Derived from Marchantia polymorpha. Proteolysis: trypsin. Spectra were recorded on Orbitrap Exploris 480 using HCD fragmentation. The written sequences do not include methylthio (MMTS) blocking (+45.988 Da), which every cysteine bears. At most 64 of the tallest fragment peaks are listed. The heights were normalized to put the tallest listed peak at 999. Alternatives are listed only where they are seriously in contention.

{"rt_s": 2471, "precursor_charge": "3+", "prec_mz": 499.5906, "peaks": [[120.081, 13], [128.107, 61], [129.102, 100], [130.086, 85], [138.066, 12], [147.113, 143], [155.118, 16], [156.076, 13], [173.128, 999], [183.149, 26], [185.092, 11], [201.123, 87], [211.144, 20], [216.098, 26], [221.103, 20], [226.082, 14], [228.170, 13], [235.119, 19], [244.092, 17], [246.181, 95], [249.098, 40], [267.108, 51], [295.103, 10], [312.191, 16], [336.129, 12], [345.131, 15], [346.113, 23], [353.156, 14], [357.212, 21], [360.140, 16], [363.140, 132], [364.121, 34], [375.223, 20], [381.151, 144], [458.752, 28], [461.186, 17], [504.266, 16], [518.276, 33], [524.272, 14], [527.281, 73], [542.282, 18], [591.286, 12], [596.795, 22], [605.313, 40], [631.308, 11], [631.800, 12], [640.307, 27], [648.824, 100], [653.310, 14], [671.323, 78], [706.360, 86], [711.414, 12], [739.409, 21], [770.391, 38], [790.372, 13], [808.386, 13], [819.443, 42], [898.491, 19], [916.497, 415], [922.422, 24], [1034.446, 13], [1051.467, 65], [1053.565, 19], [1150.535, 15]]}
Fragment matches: y(1) (147.113) | y(2) (246.181) | y(3) (375.223) | y(4) (504.266) | y(5) (605.313) | y(6) (706.360) | y(7) (819.443) | y(8) (916.497) | y(8)²⁺ (458.752) | y(9) (1053.565) | y(9)²⁺ (527.281) | y(11)²⁺ (648.824) | b(2) (201.123) | y(1)-H2O (129.102) | y(1)-NH3 (130.086) | y(2)-H2O (228.170) | y(3)-H2O (357.212) | y(8)-H2O (898.491) | y(9)-H2O²⁺ (518.276) | y(11)-NH3²⁺ (640.307) | a(2) (173.128) | int. PL-CO (183.149) | int. PL (211.144) | int. NE-CO (216.098) | int. NE-H2O (226.082) | int. HP (235.119) | int. NE (244.092) | int. EH-H2O (249.098) | int. EH (267.108) | int. PLT (312.191) | int. TEE (360.140) | int. NEH-H2O (363.140) | int. NEH (381.151) | int. TTEE (461.186) | int. PLTTE (542.282) | int. PLTTEE (671.323)
Sequences that fit:
1. SINEHPLTTEEVK (confidence 0.99)
PTMs: none; Elemental formula: C64H105N17O24; Mass error: -1.2 ppm; Matched intensity: 85%; Protein's organism: Marchantia polymorpha; Neutral mass: 1495.750 Da; Stretches of unproven order: S1-I2, N3-E4